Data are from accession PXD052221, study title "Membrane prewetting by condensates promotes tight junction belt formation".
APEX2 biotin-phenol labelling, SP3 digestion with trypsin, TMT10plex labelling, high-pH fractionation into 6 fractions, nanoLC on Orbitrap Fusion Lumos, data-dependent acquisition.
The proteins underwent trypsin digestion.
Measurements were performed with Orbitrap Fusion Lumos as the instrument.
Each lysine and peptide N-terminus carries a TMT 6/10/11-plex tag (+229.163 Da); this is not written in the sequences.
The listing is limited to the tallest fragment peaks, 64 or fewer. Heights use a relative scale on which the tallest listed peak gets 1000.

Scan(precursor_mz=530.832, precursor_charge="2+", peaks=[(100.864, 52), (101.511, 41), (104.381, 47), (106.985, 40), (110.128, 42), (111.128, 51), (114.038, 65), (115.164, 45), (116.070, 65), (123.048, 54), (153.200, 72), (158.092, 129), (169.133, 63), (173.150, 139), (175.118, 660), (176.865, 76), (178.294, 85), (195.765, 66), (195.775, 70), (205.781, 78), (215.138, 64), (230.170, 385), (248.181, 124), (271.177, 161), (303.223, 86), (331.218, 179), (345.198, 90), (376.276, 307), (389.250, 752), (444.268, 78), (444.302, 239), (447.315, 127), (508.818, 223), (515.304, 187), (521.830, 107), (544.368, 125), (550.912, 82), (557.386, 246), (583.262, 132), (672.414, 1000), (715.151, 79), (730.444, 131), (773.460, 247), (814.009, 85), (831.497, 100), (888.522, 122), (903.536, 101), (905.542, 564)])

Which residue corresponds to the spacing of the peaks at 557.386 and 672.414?
Peak-to-peak difference 115.028; matches aspartate (D), residue mass 115.027.

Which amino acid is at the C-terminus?
R = arginine.

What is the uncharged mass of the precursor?
Take the m/z, subtract 1.00728, multiply what remains by 2, and you get 1059.649 Da.

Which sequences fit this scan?
TLLDTLR
How sure: 95%
Other contenders: none

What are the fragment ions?
- 672.41: b4+
- 389.25: y3+
- 175.12: y1+
- 230.17: cleaved tag
- 773.46: b5+
- 557.39: b3+
- 444.30: b2+
- 331.22: b1+
- 271.18: y2-NH3+
- 730.44: y6+
- 158.09: y1-NH3+
- 521.83: parent-H2O++
- 303.22: a1+
- 215.14: TL internal